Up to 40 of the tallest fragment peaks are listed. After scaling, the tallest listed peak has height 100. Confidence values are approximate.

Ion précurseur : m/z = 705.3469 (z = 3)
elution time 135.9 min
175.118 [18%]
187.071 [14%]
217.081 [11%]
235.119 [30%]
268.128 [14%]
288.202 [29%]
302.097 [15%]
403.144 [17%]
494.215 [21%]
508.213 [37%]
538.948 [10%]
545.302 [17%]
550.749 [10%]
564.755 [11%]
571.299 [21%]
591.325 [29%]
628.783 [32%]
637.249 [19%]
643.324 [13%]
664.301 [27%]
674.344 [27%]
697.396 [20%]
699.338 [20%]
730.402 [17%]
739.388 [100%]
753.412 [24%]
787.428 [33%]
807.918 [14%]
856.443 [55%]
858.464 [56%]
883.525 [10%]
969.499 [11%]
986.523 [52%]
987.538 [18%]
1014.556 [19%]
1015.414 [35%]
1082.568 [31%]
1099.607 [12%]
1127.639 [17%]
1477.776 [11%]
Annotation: 175.118 (y1 +R), 288.202 (y2 +I), 545.302 (y4 +QE), 674.344 (y5 +E), 787.428 (y6 +L), 858.464 (y7 +A), 986.523 (y8 +Q), 1099.607 (y9 +I), 1477.776 (y13), 739.388 (y13(2+)), 807.918 (y14(2+) +H), 856.443 (y15(2+) +P), 643.324 (y17(3+) +DT), 187.071 (b2 +AD), 302.097 (b3 +D), 403.144 (b4 +T), 637.249 (b6 +PH), 1015.414 (b10), 508.213 (b10(2+)), 564.755 (b11(2+) +I), 628.783 (b12(2+) +Q), 664.301 (b13(2+) +A), 969.499 (y8-NH3), 699.338 (precursor-H2O(3+)), 217.081 (internal-DT), 235.119 (internal-PH)
Sequences that fit:
1) ADDTPHPSGHIQALEQEIR | 0.99
Formula: C89H140N28O32 | Calculated mass: 2113.0188 Da | Precursor mass error: +0.0 ppm | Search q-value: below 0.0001 | Precursor neutral mass: 2113.019 Da

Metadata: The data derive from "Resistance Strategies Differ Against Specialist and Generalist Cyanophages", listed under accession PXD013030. The sample: organism: Synechococcus; treatment: cyanophage infection. Protease: trypsin. Setup: Q Exactive, HCD.